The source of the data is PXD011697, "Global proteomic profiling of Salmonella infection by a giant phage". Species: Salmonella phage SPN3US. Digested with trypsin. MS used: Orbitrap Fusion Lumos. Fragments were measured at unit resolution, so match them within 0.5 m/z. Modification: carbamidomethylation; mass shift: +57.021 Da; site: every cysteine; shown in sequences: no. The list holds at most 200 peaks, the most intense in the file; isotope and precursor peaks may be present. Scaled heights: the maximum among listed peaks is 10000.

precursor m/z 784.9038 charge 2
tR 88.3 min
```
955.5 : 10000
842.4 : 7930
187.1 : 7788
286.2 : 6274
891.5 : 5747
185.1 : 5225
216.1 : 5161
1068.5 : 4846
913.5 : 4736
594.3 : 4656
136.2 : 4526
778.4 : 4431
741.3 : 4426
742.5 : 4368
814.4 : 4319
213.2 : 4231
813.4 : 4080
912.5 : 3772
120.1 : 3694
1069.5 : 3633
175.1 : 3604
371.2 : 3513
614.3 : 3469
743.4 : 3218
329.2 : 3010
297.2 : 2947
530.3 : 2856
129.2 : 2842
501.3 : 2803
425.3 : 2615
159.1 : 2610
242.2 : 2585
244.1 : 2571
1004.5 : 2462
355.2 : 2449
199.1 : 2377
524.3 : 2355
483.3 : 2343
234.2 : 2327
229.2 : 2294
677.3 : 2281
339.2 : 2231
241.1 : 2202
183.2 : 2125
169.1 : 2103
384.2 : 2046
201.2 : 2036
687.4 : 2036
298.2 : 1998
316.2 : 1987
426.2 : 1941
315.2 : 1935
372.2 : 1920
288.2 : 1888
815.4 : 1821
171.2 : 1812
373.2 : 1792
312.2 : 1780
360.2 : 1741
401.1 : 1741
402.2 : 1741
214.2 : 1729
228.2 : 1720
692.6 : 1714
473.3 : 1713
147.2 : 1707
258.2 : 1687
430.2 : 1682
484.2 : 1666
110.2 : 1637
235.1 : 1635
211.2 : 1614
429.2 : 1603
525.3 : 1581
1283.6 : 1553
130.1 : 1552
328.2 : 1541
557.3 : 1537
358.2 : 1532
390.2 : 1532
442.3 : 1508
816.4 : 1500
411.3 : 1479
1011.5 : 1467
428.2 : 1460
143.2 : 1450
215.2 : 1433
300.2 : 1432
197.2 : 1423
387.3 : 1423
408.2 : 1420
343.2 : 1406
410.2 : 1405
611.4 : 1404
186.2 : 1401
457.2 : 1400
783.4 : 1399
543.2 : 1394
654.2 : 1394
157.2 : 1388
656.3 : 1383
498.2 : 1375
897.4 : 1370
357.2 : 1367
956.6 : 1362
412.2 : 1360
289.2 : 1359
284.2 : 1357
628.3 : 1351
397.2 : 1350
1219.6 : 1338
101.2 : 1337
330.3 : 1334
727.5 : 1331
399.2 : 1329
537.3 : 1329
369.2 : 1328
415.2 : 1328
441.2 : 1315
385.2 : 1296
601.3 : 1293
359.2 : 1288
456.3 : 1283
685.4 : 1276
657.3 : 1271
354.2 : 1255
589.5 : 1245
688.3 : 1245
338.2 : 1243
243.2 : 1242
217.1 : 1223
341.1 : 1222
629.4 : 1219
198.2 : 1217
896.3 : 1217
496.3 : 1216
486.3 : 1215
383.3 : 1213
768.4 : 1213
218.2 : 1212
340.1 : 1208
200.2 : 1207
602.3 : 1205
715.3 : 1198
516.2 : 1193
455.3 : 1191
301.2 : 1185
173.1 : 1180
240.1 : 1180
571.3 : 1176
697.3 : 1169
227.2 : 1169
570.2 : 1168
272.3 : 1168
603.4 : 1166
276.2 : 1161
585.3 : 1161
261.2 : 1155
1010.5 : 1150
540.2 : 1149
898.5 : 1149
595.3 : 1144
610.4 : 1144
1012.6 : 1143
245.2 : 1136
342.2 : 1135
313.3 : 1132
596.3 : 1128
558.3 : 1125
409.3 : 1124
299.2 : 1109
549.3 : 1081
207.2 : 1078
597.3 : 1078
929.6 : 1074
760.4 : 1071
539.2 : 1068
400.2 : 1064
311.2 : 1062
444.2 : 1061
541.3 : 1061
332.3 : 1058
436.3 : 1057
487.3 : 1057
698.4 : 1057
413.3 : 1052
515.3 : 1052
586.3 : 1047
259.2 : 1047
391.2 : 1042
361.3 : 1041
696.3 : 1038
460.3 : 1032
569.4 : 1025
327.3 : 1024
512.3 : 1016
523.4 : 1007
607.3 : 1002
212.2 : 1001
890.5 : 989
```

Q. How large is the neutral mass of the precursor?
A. The calculation (m/z − 1.00728) × 2 returns 1567.793 Da.

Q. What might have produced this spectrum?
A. DAVSQIITFGTM[Oxidation]AAK
Assignment confidence: very strong, 99%

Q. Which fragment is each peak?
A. 120.1 -> imm. F; 147.2 -> y1+; 159.1 -> a2+; 169.1 -> b2-H2O+; 187.1 -> b2+; 201.2 -> y2-NH3+; 218.2 -> y2+; 258.2 -> a3+; 286.2 -> b3+; 289.2 -> y3+; 355.2 -> b4-H2O+; 371.2 -> y7++; 373.2 -> b4+; 436.3 -> y4+; 473.3 -> a5+; 483.3 -> b5-H2O+; 501.3 -> b5+; 537.3 -> y5+; 594.3 -> y6+; 595.3 -> y6+ 13C; 614.3 -> b6+; 727.5 -> b7+; 741.3 -> y7+; 842.4 -> y8+; 955.5 -> y9+; 956.6 -> y9+ 13C; 1068.5 -> y10+; 1069.5 -> y10+ 13C; 1283.6 -> y12+

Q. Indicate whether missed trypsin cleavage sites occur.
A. Zero.

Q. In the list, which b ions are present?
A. b2, b3, b4, b5, b6 and b7.

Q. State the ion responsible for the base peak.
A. It is y9+ at m/z 955.5: the last 9 residues (ITFGTMAAK), charge 1+.